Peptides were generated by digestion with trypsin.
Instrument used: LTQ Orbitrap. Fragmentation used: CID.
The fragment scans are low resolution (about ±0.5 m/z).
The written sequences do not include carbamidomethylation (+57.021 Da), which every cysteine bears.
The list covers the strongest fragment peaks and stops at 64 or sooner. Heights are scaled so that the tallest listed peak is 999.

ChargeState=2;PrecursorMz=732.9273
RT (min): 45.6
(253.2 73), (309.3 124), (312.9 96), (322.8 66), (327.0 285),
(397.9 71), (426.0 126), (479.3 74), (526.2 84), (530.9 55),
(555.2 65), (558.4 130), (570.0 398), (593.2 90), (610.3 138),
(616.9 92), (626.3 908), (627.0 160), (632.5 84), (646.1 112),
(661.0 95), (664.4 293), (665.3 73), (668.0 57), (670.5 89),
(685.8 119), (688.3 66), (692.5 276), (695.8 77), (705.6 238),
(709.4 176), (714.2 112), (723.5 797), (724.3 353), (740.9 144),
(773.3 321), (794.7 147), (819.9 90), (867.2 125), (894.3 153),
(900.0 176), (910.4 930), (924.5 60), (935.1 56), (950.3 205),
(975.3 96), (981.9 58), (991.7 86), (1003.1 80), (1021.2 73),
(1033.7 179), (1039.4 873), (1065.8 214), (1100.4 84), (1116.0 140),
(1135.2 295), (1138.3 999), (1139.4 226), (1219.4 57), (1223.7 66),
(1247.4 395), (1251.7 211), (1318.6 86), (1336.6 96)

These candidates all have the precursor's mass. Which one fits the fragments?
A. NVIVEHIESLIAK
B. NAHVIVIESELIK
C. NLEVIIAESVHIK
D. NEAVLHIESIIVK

Option: A; peptide: NVIVEHIESLIAK. Compare the matched b and y ions: 15 for A, 2 for B, 2 for C and 6 for D.

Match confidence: very strong
Assignments:
y7: 773.3
y8: 910.4
y9: 1039.4
y10: 1138.3
y10++: 570.0
y11: 1251.7
y11++: 626.3
b3: 327.0
b4: 426.0
b5: 555.2
b6: 692.5
b11: 1247.4
b12: 1318.6
y3-H2O: 312.9
parent-H2O++: 723.5
y10 13C: 1139.4